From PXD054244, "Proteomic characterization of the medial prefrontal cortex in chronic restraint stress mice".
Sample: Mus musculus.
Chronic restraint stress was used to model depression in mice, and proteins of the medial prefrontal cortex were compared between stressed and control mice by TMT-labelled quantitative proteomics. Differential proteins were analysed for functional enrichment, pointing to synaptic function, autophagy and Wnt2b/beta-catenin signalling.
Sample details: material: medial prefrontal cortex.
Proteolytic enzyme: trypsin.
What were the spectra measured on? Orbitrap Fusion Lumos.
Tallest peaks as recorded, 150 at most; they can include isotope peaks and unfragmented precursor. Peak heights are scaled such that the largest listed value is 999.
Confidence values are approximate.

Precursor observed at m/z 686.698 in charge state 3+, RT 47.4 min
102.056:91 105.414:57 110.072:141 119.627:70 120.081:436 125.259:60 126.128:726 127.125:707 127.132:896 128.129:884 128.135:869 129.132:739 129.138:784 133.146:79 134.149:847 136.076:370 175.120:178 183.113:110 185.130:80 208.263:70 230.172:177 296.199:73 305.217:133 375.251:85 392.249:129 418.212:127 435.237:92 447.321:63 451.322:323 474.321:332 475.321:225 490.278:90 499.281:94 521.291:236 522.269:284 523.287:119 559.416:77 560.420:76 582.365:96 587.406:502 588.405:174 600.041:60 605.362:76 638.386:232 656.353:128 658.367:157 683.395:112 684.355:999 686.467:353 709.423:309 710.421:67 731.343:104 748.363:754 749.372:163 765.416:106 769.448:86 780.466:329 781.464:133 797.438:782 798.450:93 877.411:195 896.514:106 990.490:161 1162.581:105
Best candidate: (tmtpro)-SEYLVTALEPESPYR (confident, 99%)
Formula: C87[13C]7H145N19[15N]2O30 | Cleavages seen: 11 of 14 | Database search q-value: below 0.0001 | Measured neutral mass: 2057.072 Da | Order not fixed by the main ion series: T6-A7, P10-E11, P13-Y14
Fragment annotation: 102.056: immonium E | 126.128: tag reporter | 127.125: tag reporter | 127.132: tag reporter | 128.129: tag reporter | 128.135: tag reporter | 129.132: tag reporter | 129.138: tag reporter | 133.146: tag reporter | 134.149: tag reporter | 136.076: immonium Y | 175.120: y1+ | 185.130: int. AL | 305.217: intact tag | 392.249: b1+ | 418.212: y3-NH3+ | 435.237: y3+ | 521.291: b2+ | 522.269: y4+ | 656.353: a3+ | 684.355: b3+ | 731.343: y6-NH3+ | 748.363: y6+ | 749.372: y6+ iso1 | 769.448: a4+ | 797.438: b4+ | 877.411: y7+ | 896.514: b5+ | 990.490: y8+ | 1162.581: y10+